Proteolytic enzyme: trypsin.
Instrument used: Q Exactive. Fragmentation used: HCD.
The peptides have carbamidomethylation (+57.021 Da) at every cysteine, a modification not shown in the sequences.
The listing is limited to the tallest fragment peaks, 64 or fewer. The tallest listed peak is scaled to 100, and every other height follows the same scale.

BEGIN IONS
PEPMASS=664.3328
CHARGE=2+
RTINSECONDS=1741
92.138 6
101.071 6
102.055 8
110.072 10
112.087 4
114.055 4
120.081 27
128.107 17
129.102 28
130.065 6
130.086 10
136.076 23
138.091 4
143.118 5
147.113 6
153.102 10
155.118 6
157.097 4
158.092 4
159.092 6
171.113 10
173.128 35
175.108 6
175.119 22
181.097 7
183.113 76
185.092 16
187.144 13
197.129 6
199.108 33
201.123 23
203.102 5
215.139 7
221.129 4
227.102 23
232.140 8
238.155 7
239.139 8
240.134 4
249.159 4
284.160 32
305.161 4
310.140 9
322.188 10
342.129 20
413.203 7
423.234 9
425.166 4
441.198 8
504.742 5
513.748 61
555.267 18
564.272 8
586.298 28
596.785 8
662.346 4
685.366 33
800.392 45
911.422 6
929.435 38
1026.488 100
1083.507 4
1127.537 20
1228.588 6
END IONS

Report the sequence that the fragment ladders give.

The precursor is at m/z 664.3328, its charge is 2+, and its neutral mass is 1326.651 Da.

y ions, from the C-terminus, starting at water plus a proton (19.018):
y1 175.119: +156.101 = R
y2 322.188: +147.069 = F
y3 423.234: +101.046 = T
y4 586.298: +163.064 = Y
y5 685.366: +99.068 = V
y6 800.392: +115.026 = D
y7 929.435: +129.043 = E
y8 1026.488: +97.053 = P
y9 1127.537: +101.049 = T
y10 1228.588: +101.051 = T
Remaining mass between the last y ion and MH+: 99.07 = V

It matches VTTPEDVYTFR, which is 1326.646 Da by calculation.

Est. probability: 0.99
Identified fragments: 175.119 (y1), 322.188 (y2), 423.234 (y3), 586.298 (y4), 685.366 (y5), 800.392 (y6), 929.435 (y7), 1026.488 (y8), 513.748 (y8^2+), 1127.537 (y9), 564.272 (y9^2+), 1228.588 (y10), 201.123 (b2), 158.092 (y1-NH3), 305.161 (y2-NH3), 911.422 (y7-H2O), 504.742 (y8-H2O^2+), 555.267 (y9-H2O^2+), 183.113 (b2-H2O), 284.160 (b3-H2O), 173.128 (a2), 171.113 (internal TP-CO), 175.108 (internal TT-CO), 181.097 (internal TP-H2O), 185.092 (internal TT-H2O), 199.108 (internal TP), 203.102 (internal TT), 227.102 (internal PE), 342.129 (internal PED), 441.198 (internal PEDV), 102.055 (immonium E), 112.087 (immonium R-NH3), 120.081 (immonium F), 136.076 (immonium Y)